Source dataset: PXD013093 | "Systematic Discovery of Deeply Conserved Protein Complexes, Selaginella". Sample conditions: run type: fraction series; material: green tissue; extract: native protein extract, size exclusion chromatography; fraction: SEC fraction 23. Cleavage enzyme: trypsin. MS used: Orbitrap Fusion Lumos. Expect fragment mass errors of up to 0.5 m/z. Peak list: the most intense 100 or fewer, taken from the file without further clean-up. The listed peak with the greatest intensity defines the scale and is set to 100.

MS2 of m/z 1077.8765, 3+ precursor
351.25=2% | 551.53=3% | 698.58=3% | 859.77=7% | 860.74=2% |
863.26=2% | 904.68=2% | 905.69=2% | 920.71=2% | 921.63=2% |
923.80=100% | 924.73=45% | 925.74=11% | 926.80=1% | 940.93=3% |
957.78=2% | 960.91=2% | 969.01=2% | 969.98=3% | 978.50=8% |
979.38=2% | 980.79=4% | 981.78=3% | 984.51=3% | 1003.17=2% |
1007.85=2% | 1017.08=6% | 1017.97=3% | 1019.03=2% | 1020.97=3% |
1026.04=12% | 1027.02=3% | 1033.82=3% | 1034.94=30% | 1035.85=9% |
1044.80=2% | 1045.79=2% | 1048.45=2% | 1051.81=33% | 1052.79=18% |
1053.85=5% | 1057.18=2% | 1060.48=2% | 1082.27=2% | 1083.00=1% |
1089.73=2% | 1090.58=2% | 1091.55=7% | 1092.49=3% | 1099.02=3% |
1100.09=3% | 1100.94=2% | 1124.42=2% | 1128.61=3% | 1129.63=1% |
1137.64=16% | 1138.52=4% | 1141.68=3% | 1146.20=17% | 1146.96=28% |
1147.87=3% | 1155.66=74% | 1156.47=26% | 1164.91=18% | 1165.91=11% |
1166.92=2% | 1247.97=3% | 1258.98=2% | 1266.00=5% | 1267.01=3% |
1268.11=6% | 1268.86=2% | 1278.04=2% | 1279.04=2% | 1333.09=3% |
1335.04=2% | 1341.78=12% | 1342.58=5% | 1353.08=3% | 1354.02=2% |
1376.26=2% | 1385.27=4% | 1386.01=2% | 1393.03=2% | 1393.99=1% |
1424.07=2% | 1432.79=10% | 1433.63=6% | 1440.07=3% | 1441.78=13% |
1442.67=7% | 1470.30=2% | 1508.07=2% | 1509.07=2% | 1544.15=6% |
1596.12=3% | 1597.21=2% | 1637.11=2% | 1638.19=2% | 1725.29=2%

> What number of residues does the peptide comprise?
Residue count: 30.

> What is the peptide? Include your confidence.
#1 TLLESHLGEALTSSGVEDDLLQPQFSIGM(+15.99)K	firm, 99%

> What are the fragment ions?
551.53 = y5; 698.58 = y6; 905.69 = y8-H2O; 923.80 = y8; 924.73 = y8 iso1; 940.93 = y17^2; 980.79 = b9; 981.78 = b9 iso1; 1034.94 = b20^2 or y19^2; 1051.81 = y9 or b10; 1146.20 = b22-H2O^2; 1164.91 = b11 or y10; 1247.97 = b12-H2O; 1266.00 = b12; 1267.01 = b12 iso1; 1278.04 = y11; 1279.04 = y11 iso1; 1353.08 = b13; 1354.02 = b13 iso1; 1440.07 = b14; 1508.07 = y13; 1509.07 = y13 iso1; 1596.12 = b16; 1597.21 = b16 iso1; 1637.11 = y14; 1638.19 = y14 iso1

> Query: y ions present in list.
y5, y6, y8, y11, y13, y14 and y17.

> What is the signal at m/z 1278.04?
The signal at m/z 1278.04 corresponds to y11, namely the last 11 residues (LLQPQFSIGMK), charge 1+.